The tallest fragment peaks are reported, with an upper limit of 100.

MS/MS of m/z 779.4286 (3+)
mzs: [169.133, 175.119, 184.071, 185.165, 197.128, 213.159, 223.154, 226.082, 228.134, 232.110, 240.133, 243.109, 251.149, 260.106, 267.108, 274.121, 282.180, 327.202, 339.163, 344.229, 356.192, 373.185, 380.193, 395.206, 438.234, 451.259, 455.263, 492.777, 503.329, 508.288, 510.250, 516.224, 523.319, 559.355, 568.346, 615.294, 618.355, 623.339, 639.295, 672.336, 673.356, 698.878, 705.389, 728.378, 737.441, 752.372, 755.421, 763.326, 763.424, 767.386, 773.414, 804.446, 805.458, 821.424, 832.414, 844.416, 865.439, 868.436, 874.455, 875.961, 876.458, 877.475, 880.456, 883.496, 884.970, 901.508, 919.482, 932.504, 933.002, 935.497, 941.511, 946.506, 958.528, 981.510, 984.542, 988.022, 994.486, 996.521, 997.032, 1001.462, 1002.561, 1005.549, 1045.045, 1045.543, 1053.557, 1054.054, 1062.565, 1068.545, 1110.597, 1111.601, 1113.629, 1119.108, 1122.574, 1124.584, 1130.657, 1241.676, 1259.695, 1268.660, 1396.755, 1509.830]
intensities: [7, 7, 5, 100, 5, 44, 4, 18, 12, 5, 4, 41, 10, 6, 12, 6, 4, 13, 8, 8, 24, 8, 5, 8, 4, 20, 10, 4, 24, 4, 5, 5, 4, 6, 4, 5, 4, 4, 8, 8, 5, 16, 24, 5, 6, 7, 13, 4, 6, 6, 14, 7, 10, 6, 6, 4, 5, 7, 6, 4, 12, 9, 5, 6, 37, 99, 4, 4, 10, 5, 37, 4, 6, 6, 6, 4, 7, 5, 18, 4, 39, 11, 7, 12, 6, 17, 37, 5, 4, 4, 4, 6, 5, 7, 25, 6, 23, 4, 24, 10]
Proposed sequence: VLNQLC(+57.02)VLHEKTPVSDRVTK
Confidence in the match: very high, 99%
Lower-ranked matches: none in contention
Theoretical neutral mass: 2335.2682 Da
Error: -1.8 ppm
Explained intensity: 75%
Cleavages seen: 16 of 19
Precursor neutral mass: 2335.264 Da
Order not shown by the fragments: R17-K20
Fragment assignments: y_4+ at 503.329; y_5+ +D at 618.355; y_6+ +S at 705.389; y_7+ +V at 804.446; y_8+ +P at 901.508; y_8++ at 451.259; y_9+ +T at 1002.561; y_10+ +K at 1130.657; y_11+ +E at 1259.695; y_12+ +H at 1396.755; y_12++ at 698.878; y_13+ +L at 1509.830; y_13++ at 755.421; y_15++ +C(+57.02)V at 884.970; y_16++ +L at 941.511; y_17++ +Q at 1005.549; y_18++ +N at 1062.565; y_19++ +L at 1119.108; b_2+ +VL at 213.159; b_3+ +N at 327.202; b_4+ +Q at 455.263; b_5+ +L at 568.346; b_6+ +C(+57.02) at 728.378; y_8-H2O+ at 883.496; y_9-H2O+ at 984.542; y_9-H2O++ at 492.777; y_10-NH3+ at 1113.629; y_11-H2O+ at 1241.676; y_15-H2O++ at 875.961; y_15-NH3++ at 876.458; y_16-H2O++ at 932.504; y_16-NH3++ at 933.002; y_17-NH3++ at 997.032; y_18-H2O++ at 1053.557; y_18-NH3++ at 1054.054; y_19-NH3++ at 1110.597; b_4-NH3+ at 438.234; a_2+ at 185.165; internal PV-CO at 169.133; internal PV at 197.128; internal LH-CO at 223.154; internal LN at 228.134; internal C(+57.02)V-CO at 232.110; internal NQ at 243.109; internal LH at 251.149; internal C(+57.02)V at 260.106; internal HE at 267.108; internal LC(+57.02) at 274.121; internal LNQ at 356.192; internal LHE at 380.193; internal HEK at 395.206; internal LHEK at 508.288; internal C(+57.02)VLH at 510.250; internal NQLC(+57.02) at 516.224

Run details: The sample under study is from Homo sapiens. Sample conditions: material: lung tissue; clinical group: adjacent non-tumor lung; method: label-free LC-MS/MS, Q Exactive, basic reversed-phase fractionation; fraction: bRPLC fraction 08. Fragmentation type: HCD.